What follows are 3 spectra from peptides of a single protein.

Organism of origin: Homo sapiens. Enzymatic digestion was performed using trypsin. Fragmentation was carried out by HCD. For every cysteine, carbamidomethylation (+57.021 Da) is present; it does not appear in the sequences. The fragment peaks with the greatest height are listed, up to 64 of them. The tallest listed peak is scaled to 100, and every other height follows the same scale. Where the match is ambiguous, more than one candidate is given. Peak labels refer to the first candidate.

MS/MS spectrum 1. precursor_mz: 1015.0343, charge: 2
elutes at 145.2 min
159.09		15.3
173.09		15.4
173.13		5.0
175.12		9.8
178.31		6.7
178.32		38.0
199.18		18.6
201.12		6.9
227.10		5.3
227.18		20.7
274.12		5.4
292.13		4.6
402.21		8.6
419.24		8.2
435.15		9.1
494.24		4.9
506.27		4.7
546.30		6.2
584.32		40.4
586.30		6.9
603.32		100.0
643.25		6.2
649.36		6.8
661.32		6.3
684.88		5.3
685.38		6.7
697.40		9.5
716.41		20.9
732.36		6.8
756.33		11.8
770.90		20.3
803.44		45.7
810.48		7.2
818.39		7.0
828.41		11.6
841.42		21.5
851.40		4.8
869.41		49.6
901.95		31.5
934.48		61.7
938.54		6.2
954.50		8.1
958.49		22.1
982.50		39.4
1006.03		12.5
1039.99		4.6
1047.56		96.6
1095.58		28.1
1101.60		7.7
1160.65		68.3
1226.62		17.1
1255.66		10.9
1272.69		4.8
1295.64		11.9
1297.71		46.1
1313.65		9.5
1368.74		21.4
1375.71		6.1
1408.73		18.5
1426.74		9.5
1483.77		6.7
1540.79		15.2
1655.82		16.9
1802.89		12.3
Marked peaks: [(175.12, "y1 +R"), (419.24, "y3 +PF"), (506.27, "y4 +S"), (603.32, "y5 +P"), (716.41, "y6 +I"), (803.44, "y7 +S"), (934.48, "y8 +M"), (1047.56, "y9 +L"), (1160.65, "y10 +L"), (1297.71, "y11 +H"), (649.36, "y11++"), (1368.74, "y12 +A"), (684.88, "y12++"), (1483.77, "y13 +D"), (1540.79, "y14 +G"), (770.90, "y14++"), (1655.82, "y15 +D"), (828.41, "y15++"), (1802.89, "y16 +F"), (901.95, "y16++"), (958.49, "y17++ +L"), (227.18, "b2 +LL"), (661.32, "b6"), (732.36, "b7 +A"), (869.41, "b8 +H"), (982.50, "b9 +L"), (1095.58, "b10 +L"), (1226.62, "b11 +M"), (1313.65, "b12 +S"), (1426.74, "b13 +I"), (402.21, "y3-NH3"), (586.30, "y5-NH3"), (851.40, "b8-H2O"), (1295.64, "b12-H2O"), (1408.73, "b13-H2O"), (199.18, "a2"), (841.42, "a8"), (954.50, "a9"), (1006.03, "p-H2O++"), (173.13, "SI-CO internal"), (201.12, "SI internal"), (435.15, "FDGD internal"), (685.38, "y12++ 13C")]
Proposed peptide: LLFDGDAHLLMSIPSPFR
Chance of being right: 0.99

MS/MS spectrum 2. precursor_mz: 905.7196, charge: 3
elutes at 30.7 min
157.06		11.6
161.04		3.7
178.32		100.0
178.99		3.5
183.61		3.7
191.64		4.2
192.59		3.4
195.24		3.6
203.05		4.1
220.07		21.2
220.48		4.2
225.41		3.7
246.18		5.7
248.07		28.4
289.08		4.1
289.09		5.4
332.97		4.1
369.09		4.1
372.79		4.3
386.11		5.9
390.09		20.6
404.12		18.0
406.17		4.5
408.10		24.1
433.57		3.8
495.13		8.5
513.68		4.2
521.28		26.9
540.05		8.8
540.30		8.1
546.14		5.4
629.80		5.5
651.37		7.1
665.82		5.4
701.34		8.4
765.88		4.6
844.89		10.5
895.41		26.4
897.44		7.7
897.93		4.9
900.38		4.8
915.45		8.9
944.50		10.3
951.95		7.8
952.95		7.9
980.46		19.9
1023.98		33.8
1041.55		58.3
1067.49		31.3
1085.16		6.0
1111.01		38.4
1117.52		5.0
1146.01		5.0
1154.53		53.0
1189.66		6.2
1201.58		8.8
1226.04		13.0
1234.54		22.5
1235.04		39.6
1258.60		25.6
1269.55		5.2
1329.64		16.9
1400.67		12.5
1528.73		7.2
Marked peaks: [(246.18, "y2 +VK"), (944.50, "y8"), (1041.55, "y9 +P"), (521.28, "y9++"), (1201.58, "y10 +C"), (1258.60, "y11 +G"), (629.80, "y11++"), (1329.64, "y12 +A"), (1400.67, "y13 +A"), (1528.73, "y14 +Q"), (844.89, "y15++ +C"), (895.41, "y16++ +T"), (951.95, "y17++ +L"), (980.46, "y18++ +G"), (1023.98, "y19++ +S"), (1067.49, "y20++ +S"), (1111.01, "y21++ +S"), (1154.53, "y22++ +S"), (1234.54, "y23++ +C"), (248.07, "b2 +CS"), (408.10, "b3 +C"), (495.13, "b4 +S"), (1146.01, "y22-NH3++"), (1226.04, "y23-NH3++"), (1269.55, "y24-NH3++"), (390.09, "b3-H2O"), (220.07, "a2"), (289.09, "CQ internal"), (1235.04, "y23++ 13C")]
Proposed peptide: CSCSSSSGLTCQAAGCPPGRVCEVK
Chance of being right: 0.99

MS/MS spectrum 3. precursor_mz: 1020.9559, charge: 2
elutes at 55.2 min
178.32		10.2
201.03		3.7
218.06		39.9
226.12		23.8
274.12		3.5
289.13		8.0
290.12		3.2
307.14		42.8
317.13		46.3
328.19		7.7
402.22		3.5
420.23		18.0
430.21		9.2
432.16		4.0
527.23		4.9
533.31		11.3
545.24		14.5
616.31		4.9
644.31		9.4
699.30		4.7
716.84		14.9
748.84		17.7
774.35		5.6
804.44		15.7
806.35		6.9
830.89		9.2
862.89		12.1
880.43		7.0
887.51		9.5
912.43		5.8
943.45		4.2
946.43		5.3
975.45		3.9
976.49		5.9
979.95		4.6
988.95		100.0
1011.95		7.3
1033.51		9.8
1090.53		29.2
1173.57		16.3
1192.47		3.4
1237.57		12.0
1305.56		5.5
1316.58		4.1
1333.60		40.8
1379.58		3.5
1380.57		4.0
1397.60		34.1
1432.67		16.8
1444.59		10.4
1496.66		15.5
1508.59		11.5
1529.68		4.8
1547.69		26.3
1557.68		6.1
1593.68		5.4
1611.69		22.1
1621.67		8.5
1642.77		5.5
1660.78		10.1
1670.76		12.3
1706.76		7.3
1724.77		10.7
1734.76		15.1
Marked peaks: [(307.14, "y2 +CK"), (420.23, "y3 +L"), (533.31, "y4 +I"), (804.44, "y6 +RD"), (976.49, "y8 +GD"), (1033.51, "y9 +G"), (1090.53, "y10 +G"), (1237.57, "y11 +M[Oxidation]"), (1397.60, "y12 +C"), (699.30, "y12++"), (1496.66, "y13 +V"), (748.84, "y13++"), (1611.69, "y14 +D"), (806.35, "y14++"), (1724.77, "y15 +L"), (862.89, "y15++"), (912.43, "y16++ +V"), (218.06, "b2 +GC"), (317.13, "b3 +V"), (430.21, "b4 +L"), (545.24, "b5 +D"), (644.31, "b6 +V"), (1508.59, "b14"), (1621.67, "b15 +I"), (1734.76, "b16 +L"), (290.12, "y2-NH3"), (402.22, "y3-H2O"), (1173.57, "y11-CH4SO"), (1333.60, "y12-CH4SO"), (1379.58, "y12-H2O"), (1380.57, "y12-NH3"), (1432.67, "y13-CH4SO"), (716.84, "y13-CH4SO++"), (1547.69, "y14-CH4SO"), (1593.68, "y14-H2O"), (774.35, "y14-CH4SO++"), (1660.78, "y15-CH4SO"), (1706.76, "y15-H2O"), (830.89, "y15-CH4SO++"), (880.43, "y16-CH4SO++"), (527.23, "b5-H2O"), (1444.59, "b14-CH4SO"), (1557.68, "b15-CH4SO"), (1670.76, "b16-CH4SO"), (289.13, "a3"), (616.31, "a6"), (988.95, "p-CH4SO++"), (1011.95, "p-H2O++"), (274.12, "LC internal"), (328.19, "VLD internal")]
Proposed peptide: GCVLDVCM[Oxidation]GGGDRDILCK
Chance of being right: 0.99

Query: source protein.
IgGFc-binding protein (FCGBP, Q9Y6R7).